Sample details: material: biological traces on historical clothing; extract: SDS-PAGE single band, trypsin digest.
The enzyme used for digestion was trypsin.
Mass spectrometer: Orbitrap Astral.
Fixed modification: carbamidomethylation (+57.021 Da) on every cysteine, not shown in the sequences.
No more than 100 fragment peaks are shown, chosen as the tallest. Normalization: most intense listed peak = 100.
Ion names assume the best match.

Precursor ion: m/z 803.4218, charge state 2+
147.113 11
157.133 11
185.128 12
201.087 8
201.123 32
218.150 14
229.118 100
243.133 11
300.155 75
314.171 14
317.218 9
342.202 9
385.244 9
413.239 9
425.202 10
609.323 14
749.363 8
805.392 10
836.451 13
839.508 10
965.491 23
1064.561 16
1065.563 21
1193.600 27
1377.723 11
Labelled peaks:
147.113 y1
157.133 internal-AL-CO
185.128 internal-AL
201.087 internal-EA
201.123 a2
218.150 y2
229.118 b2
243.133 internal-LE
300.155 b3
314.171 internal-EAL
317.218 y3
342.202 internal-LEV
385.244 a4
413.239 b4
609.323 y5
836.451 y7
965.491 y8
1064.561 y9
1065.563 y9 M+1
1193.600 y10
1377.723 y12
Suggested sequence: VEALEVENLYEVAK
Certainty: 99%
Calculated monoisotopic mass: 1604.8298 Da | Mass error: -0.4 ppm | Backbone bonds with an ion: 10 of 13 | Measured neutral mass: 1604.829 Da